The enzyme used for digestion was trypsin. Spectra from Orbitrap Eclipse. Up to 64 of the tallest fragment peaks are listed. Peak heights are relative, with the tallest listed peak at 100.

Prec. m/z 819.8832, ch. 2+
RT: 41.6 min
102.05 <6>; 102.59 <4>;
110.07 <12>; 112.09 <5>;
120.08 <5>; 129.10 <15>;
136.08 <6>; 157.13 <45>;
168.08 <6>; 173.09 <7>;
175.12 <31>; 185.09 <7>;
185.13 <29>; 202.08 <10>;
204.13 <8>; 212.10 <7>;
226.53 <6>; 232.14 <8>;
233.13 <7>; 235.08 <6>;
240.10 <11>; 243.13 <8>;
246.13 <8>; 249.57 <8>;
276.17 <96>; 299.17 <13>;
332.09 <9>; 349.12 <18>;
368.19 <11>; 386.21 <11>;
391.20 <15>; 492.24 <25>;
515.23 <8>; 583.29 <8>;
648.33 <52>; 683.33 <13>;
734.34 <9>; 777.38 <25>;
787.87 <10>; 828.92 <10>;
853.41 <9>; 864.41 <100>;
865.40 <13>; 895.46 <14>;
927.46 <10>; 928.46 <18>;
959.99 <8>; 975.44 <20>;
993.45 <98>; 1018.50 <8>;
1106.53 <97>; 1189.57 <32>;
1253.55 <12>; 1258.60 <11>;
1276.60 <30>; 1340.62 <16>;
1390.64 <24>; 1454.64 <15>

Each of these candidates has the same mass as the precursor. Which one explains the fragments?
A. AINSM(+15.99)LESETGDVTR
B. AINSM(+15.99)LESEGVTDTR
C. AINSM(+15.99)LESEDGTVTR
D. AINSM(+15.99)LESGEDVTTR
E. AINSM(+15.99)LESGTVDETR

Answer: B

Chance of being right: 0.99
Peak assignments: 175.12 [y1]; 276.17 [y2]; 391.20 [y3]; 492.24 [y4]; 648.33 [y6]; 777.38 [y7]; 864.41 [y8]; 993.45 [y9]; 1106.53 [y10]; 1253.55 [y11]; 1340.62 [y12]; 1454.64 [y13]; 185.13 [b2]; 299.17 [b3]; 386.21 [b4]; 975.44 [y9-H2O]; 1189.57 [y11-CH4SO]; 1276.60 [y12-CH4SO]; 1390.64 [y13-CH4SO]; 368.19 [b4-H2O]; 515.23 [b5-H2O]; 157.13 [a2]; 202.08 [internal-NS]; 235.08 [internal-SM(+15.99)]; 243.13 [internal-LE]; 349.12 [internal-NSM(+15.99)]; 102.05 [imm E]; 112.09 [imm R-NH3]